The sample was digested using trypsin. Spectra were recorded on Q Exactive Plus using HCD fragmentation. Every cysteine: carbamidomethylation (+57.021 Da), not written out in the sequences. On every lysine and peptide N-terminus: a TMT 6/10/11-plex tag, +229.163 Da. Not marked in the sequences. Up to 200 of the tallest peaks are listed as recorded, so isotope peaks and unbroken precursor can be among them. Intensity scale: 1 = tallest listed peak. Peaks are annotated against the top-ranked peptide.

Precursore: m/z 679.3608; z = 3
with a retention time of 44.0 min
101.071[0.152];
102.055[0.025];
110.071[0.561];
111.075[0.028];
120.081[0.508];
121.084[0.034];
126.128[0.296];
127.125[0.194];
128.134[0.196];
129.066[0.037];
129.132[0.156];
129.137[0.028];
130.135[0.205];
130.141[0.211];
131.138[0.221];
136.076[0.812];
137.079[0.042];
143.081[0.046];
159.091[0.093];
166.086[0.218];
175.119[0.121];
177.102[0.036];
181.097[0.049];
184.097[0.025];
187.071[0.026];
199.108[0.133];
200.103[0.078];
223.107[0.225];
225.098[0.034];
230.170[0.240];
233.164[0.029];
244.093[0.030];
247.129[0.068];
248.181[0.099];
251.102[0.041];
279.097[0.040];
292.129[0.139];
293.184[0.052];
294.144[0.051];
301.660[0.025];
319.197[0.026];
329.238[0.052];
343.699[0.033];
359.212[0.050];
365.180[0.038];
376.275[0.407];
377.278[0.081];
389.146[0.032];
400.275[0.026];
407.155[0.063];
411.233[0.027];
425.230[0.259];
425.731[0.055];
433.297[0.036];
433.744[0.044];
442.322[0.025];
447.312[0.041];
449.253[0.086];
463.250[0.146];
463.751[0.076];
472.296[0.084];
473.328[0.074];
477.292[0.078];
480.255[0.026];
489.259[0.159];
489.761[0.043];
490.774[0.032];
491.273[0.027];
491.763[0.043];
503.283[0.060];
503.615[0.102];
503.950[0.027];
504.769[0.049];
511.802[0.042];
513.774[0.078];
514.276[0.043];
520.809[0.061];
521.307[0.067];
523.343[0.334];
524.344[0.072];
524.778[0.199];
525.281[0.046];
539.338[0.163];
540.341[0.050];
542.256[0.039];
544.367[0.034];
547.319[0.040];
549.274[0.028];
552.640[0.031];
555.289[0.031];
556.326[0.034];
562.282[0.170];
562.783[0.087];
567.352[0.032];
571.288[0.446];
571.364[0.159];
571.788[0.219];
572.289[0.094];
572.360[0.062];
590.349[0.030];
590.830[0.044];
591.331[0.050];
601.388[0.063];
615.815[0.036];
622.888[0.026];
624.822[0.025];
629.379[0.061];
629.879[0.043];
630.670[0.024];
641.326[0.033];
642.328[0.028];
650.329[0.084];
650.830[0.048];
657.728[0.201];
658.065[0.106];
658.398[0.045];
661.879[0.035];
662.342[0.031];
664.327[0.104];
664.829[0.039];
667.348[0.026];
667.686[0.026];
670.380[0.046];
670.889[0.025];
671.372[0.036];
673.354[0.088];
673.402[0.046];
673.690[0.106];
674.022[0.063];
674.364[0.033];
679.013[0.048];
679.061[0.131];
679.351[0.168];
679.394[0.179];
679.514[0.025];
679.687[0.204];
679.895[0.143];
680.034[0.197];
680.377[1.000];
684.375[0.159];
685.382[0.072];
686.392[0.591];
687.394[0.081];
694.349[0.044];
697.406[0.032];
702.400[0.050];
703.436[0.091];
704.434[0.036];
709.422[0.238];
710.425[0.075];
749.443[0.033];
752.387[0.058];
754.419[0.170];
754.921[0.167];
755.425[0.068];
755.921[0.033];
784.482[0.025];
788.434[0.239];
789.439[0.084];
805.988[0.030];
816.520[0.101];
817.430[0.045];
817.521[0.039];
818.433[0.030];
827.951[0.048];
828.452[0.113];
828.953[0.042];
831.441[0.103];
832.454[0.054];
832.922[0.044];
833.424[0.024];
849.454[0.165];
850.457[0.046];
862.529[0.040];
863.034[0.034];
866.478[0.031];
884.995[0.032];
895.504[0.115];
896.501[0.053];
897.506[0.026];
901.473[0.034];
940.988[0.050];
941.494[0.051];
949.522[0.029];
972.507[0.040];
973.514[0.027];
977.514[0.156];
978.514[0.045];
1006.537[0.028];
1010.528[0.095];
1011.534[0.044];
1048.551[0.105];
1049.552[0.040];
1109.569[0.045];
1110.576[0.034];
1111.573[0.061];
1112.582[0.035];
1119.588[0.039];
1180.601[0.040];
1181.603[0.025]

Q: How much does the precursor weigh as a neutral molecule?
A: Result 2035.061 Da; calc: (m/z − 1.00728) × 3.

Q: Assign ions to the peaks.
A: imm. H = 110.07, imm. H M+1 = 111.08, imm. F = 120.08, imm. F M+1 = 121.08, reporter = 126.13, reporter = 127.13, reporter = 128.13, reporter = 129.13, reporter = 129.14, reporter = 130.14, reporter = 130.14, reporter = 131.14, imm. W = 159.09, cleaved tag = 230.17, b1 = 329.24, y1 = 376.28, y1 M+1 = 377.28, b2 = 400.28, b7++ = 463.25, b7++ M+1 = 463.75, b8-H2O++ = 504.77, b8++ = 513.77, b8++ M+1 = 514.28, y2 = 523.34, y2 M+1 = 524.34, a4 = 544.37, b9-H2O++ = 562.28, b9-H2O++ M+1 = 562.78, b9++ = 571.29, b9++ M+1 = 571.79, b9++ M+2 = 572.29, b4 = 572.36, y7-H2O++ = 615.82, y7++ = 624.82, b10++ = 664.33, b10++ M+1 = 664.83, p-H2O+++ = 673.35, b5 = 673.40, p-H2O+++ M+1 = 673.69, p-H2O+++ M+2 = 674.02, y3 = 709.42, y3 M+1 = 710.43, b6 = 788.43, b6 M+1 = 789.44, y4 = 895.50, y4 M+1 = 896.50, y4 M+2 = 897.51, y5 = 1010.53, y5 M+1 = 1011.53, y6 = 1111.57, y6 M+1 = 1112.58

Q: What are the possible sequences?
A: VAATTDHTDWWFK
Estimated confidence: near certain, 99%

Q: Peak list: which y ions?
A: y1, y2, y3, y4, y5, y6 and y7.

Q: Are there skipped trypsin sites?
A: None were missed.

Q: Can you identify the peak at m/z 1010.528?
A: Peak at m/z 1010.528, assigned y5: the last 5 residues (DWWFK), charge 1+.